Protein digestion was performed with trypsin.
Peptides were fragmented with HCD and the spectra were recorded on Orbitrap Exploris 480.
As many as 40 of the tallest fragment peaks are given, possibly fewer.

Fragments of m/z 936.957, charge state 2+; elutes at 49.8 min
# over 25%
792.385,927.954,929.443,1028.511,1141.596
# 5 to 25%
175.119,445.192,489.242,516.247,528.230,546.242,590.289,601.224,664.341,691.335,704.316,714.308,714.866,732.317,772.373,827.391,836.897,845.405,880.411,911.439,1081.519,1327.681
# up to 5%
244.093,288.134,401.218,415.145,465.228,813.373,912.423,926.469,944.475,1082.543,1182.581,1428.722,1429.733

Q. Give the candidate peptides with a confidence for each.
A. LSEDTWLVHTTTGGAER
Reliability: 99%
Other possibilities: n/a

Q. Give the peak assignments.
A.
ion	m/z
y1+	175.119
TW internal	288.134
TWL internal	401.218
b4+	445.192
y9++	465.228
y5+	489.242
DTWL internal	516.247
b5-H2O+	528.230
b5+	546.242
y6+	590.289
y12++	664.341
y7+	691.335
b6-H2O+	714.308
y13++	714.866
b6+	732.317
y14++	772.373
y8+	792.385
b7-H2O+	827.391
y15++	836.897
b7+	845.405
y16++	880.411
y9-H2O+	911.439
y9-NH3+	912.423
b8-H2O+	926.469
precursor-H2O++	927.954
y9+	929.443
b8+	944.475
y10+	1028.511
b9+	1081.519
y11+	1141.596
b10+	1182.581
y12+	1327.681
y13+	1428.722
y13+ 13C	1429.733

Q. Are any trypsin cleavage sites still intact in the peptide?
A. No site was missed.

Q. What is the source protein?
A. Sarcosine oxidase, alpha subunit family (Pden_0515, A1AZD3), residues 696 to 712.

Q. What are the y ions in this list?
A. y1, y5, y6, y7, y8, y9, y10, y11, y12, y13, y14, y15 and y16.